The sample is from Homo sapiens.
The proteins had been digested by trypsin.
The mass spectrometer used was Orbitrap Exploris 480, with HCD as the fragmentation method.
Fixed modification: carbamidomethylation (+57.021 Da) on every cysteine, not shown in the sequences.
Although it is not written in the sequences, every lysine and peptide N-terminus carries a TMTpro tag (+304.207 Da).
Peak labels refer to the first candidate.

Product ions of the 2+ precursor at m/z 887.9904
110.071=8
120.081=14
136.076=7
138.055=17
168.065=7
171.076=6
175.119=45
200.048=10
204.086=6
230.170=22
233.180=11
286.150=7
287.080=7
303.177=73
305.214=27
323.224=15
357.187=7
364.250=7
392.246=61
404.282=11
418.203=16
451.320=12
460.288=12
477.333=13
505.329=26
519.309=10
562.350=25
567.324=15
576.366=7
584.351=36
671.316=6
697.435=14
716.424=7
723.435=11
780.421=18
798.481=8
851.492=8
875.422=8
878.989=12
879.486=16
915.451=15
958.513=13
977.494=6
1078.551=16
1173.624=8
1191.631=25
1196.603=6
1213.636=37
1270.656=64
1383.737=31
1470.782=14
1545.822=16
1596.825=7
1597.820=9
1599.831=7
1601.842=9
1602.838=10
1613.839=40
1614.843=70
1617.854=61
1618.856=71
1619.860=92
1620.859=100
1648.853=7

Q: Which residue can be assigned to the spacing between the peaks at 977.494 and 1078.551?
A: The two peaks differ by 101.057; this matches threonine (T), residue mass 101.048.

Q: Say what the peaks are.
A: 175.119: y1 +R; 303.177: y2 +Q; 584.351: y5 +PLA; 697.435: y6 +L; 798.481: y7 +T; 958.513: y8 +C; 1213.636: y11 +PGT; 1270.656: y12 +G; 1383.737: y13 +L; 392.246: b1 +S; 505.329: b2 +L; 562.350: b3 +G; 716.424: b5 +PG; 977.494: b7 +TC; 1078.551: b8 +T; 1191.631: b9 +L; 286.150: y2-NH3; 357.187: y3-NH3; 567.324: y5-NH3; 1196.603: y11-NH3; 1173.624: b9-H2O; 364.250: a1; 477.333: a2; 878.989: prec-H2O++; 879.486: prec-NH3++; 305.214: whole tag

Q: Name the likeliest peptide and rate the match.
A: SLGPGTCTLPLAQR, 99%

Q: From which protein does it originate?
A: Latent-transforming growth factor beta-binding protein 2 (LTBP2, Q14767), residues 677 to 690.